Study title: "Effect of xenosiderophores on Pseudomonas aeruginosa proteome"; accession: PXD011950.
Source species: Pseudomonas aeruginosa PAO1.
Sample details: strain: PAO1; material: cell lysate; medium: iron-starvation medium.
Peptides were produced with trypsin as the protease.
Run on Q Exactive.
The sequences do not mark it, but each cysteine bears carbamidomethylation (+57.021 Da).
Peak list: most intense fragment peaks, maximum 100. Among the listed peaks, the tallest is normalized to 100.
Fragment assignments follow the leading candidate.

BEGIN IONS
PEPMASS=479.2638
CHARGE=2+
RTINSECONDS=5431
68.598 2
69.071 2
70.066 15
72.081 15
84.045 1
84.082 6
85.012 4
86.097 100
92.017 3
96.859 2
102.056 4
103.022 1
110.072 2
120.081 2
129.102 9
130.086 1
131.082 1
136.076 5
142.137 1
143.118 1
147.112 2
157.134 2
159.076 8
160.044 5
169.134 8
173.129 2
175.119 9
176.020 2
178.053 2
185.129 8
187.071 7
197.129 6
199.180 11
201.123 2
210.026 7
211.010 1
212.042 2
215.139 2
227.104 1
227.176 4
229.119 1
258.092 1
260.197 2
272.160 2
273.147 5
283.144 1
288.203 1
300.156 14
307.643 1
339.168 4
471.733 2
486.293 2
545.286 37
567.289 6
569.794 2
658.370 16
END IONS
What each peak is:
mz,ion
70.066,P immonium
86.097,L/I immonium
157.134,int. AI-CO
159.076,a2+
175.119,y1+
185.129,int. AI
187.071,b2+
199.180,int. IL-CO
227.176,int. IL
258.092,int. PC
272.160,a3+
273.147,y4++
288.203,y2+
300.156,b3+
545.286,y4+
658.370,y5+
Suggested sequence: DAILPCLR
Est. probability: 0.95
Chemical formula: C41H72N12O12S | Monoisotopic mass: 956.5113 Da | Explained intensity: 65% | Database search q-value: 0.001 | Protein match: Dienelactone hydrolase family protein (PA2682, Q9I0F6) | Position in protein: 180-187 | Taxon: Pseudomonas aeruginosa